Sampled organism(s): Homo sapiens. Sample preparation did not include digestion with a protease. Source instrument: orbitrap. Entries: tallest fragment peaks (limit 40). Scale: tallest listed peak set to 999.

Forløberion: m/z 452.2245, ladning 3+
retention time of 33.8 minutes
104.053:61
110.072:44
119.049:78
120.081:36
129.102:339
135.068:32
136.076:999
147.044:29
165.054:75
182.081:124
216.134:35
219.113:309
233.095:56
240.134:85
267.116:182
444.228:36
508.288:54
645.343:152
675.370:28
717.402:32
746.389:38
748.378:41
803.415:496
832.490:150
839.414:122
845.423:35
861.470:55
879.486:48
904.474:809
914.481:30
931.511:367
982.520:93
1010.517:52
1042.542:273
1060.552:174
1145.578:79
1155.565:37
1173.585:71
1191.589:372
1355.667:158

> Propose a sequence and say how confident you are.
YMEKGTHRGLY (prob. 0.99)

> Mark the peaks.
182.081 → y1
508.288 → y4
645.343 → y5
746.389 → y6
803.415 → y7
931.511 → y8
1060.552 → y9
1191.589 → y10
1173.585 → b10
914.481 → y8-17
1042.542 → y9-18
1155.565 → b10-18
267.116 → a2
104.053 → imm(M)
110.072 → imm(H)
136.076 → imm(Y)

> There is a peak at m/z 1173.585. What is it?
The ion b10 accounts for m/z 1173.585: the first 10 residues (YMEKGTHRGL), charge 1+.